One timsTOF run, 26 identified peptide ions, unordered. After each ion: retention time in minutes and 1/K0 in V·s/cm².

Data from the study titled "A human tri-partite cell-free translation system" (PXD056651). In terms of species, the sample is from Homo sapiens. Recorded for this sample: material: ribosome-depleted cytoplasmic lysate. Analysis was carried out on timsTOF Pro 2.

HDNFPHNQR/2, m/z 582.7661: 9.0 min, 1/K0 0.862
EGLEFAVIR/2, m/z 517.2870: 74.8 min, 1/K0 0.825
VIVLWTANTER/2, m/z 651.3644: 72.0 min, 1/K0 0.959
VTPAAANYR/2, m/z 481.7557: 19.9 min, 1/K0 0.816
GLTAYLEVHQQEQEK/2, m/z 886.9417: 51.7 min, 1/K0 1.133
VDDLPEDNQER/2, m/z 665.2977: 25.3 min, 1/K0 0.923
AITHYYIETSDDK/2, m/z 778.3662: 36.1 min, 1/K0 1.033
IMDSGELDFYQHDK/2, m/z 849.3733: 58.3 min, 1/K0 1.117
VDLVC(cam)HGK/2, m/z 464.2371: 16.7 min, 1/K0 0.794
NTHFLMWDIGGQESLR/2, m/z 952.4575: 84.5 min, 1/K0 1.123
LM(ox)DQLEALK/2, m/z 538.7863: 47.8 min, 1/K0 0.893
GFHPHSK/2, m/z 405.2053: 3.3 min, 1/K0 0.741
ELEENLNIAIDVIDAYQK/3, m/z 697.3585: 104.4 min, 1/K0 0.947
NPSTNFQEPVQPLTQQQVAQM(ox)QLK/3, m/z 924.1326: 69.2 min, 1/K0 1.071
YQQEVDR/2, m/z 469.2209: 10.8 min, 1/K0 0.803
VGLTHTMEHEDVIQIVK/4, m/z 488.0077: 59.5 min, 1/K0 0.798
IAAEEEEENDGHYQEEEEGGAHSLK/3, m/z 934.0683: 29.2 min, 1/K0 1.106
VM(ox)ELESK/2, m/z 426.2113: 13.3 min, 1/K0 0.795
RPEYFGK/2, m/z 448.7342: 17.0 min, 1/K0 0.805
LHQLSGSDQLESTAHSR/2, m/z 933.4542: 25.6 min, 1/K0 1.112
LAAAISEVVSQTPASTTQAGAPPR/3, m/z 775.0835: 71.7 min, 1/K0 1.042
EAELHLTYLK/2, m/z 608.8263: 55.1 min, 1/K0 0.912
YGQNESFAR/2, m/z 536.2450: 20.8 min, 1/K0 0.842
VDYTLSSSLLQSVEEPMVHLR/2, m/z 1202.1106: 103.7 min, 1/K0 1.382
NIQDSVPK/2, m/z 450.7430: 25.3 min, 1/K0 0.773
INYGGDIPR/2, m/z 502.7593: 40.0 min, 1/K0 0.832